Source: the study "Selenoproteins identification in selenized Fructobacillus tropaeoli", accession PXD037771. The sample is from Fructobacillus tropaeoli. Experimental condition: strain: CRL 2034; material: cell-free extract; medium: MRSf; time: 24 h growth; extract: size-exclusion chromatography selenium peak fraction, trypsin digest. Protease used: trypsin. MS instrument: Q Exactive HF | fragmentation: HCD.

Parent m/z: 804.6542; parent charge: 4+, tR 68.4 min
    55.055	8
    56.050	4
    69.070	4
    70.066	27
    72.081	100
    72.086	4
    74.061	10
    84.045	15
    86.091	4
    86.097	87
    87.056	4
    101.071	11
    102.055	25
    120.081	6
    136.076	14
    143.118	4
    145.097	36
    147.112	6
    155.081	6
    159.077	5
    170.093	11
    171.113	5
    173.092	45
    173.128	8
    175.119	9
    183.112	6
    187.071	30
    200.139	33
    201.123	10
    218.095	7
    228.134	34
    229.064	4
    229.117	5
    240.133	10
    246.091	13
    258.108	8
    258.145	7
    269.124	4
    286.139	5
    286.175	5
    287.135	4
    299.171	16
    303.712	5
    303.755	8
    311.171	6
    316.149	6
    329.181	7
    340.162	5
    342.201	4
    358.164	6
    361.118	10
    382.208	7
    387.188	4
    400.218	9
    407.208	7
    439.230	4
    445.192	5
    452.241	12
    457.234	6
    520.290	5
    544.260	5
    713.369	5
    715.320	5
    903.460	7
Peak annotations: 175.119 [y(1)] | 407.208 [y(3)] | 520.290 [y(4)] | 903.460 [y(8)] | 452.241 [y(8)++] | 228.134 [b(2)] | 299.171 [b(3)] | 400.218 [b(4)] | 457.234 [b(5)] | 715.320 [b(7)] | 382.208 [b(4)-H2O] | 439.230 [b(5)-H2O] | 87.056 [a(1)] | 200.139 [a(2)] | 143.118 [int(AV-CO)] | 145.097 [int(AT-CO)] | 155.081 [int(PG)] | 159.077 [int(TG)] | 171.113 [int(AV)] | 173.092 [int(AT)] | 173.128 [int(TV-CO)] | 183.112 [int(TV-H2O)] | 187.071 [int(GE)] | 201.123 [int(TV)] | 229.117 [int(EV)] | 240.133 [int(VGT-H2O)] | 258.108 [int(GEA)] | 258.145 [int(VGT)] | 269.124 [int(AQS-H2O)] | 286.139 [int(EVG)] | 286.175 [int(LAT)] | 287.135 [int(AQS)] | 311.171 [int(QSI-H2O)] | 329.181 [int(QSI)] | 387.188 [int(SIGE)] | 70.066 [imm. P] | 72.081 [imm. V] | 74.061 [imm. T] | 84.045 [imm. E-H2O] | 86.097 [imm. L/I] | 101.071 [imm. Q] | 102.055 [imm. E]
Top hit: NLATGEEVEVGEAVGTVAAQSIGEPGTQLTMR with an M+1 precursor (fairly confident, 90%)
Modifications: none
Formula: C134H224N38O51S
Calculated mass: 3213.5823 Da
Bond coverage: 9 of 31
Species: Fructobacillus tropaeoli
Observed mass: 3214.588 Da (M+1 peak)